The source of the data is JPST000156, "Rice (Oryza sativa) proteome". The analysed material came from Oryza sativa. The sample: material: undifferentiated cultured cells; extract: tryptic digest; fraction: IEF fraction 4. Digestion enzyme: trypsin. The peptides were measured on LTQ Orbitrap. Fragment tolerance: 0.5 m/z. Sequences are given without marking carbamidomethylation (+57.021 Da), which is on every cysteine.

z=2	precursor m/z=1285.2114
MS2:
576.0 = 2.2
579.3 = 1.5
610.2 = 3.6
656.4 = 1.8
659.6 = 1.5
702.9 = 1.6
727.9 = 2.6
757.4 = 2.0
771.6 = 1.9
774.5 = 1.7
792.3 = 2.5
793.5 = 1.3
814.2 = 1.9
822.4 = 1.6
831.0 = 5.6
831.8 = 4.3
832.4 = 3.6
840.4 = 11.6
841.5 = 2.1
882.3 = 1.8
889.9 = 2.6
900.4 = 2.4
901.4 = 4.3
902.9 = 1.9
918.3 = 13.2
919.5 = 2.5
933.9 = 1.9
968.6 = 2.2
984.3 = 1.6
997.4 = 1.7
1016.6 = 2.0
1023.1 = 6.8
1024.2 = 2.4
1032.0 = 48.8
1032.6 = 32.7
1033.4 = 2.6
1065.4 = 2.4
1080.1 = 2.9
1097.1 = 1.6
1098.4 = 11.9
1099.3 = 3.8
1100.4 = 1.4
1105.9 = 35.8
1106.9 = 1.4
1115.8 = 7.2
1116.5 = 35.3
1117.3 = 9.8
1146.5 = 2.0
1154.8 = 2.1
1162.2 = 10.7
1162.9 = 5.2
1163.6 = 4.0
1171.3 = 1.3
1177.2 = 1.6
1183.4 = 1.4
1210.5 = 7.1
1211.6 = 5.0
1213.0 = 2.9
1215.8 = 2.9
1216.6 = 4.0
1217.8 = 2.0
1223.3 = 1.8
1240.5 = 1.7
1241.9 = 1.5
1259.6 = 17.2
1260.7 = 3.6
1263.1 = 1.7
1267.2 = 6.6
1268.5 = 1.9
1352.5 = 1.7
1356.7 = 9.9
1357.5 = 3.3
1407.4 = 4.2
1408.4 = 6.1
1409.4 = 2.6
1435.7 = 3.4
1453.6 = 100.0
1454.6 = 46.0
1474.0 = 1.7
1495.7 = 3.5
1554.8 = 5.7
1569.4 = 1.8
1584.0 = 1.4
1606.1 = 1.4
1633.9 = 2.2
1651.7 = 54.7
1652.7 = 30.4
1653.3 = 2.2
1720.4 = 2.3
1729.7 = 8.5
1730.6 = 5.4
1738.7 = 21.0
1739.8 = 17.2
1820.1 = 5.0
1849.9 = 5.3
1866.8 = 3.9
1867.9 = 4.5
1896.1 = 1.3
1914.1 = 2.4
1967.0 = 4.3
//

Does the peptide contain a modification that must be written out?
None to report.

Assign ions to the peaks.
* 1453.6 = y14
* 1651.7 = y16
* 1032.0 = y20++
* 1454.6 = y14 iso1
* 1105.9 = y21++
* 1116.5 = b10
* 1652.7 = y16 iso1
* 1738.7 = y17
* 1259.6 = y12
* 1739.8 = y17 iso1
* 918.3 = b8
* 1098.4 = b10-H2O
* 840.4 = y8
* 1162.2 = y22++ or y11
* 1356.7 = y13
* 1117.3 = b10 iso1
* 1729.7 = b16
* 1554.8 = y15
* 1730.6 = b16 iso1
* 1849.9 = y18-NH3
* 1867.9 = y18 iso1
* 901.4 = b8-NH3
* 1866.8 = y18
* 1260.7 = y12 iso1
* 1435.7 = y14-H2O
* 1357.5 = y13 iso1
* 919.5 = b8 iso1
* 900.4 = b8-H2O
* 1065.4 = y10
* 1633.9 = y16-H2O
* 968.6 = y9
* 841.5 = y8 iso1

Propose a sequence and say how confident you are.
VFLFPVQSPTPPPPPQPSGLLEPK
P(correct): 99%

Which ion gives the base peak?
That peak, m/z 1453.6, is y14: the last 14 residues (PPPPPQPSGLLEPK), charge 1+.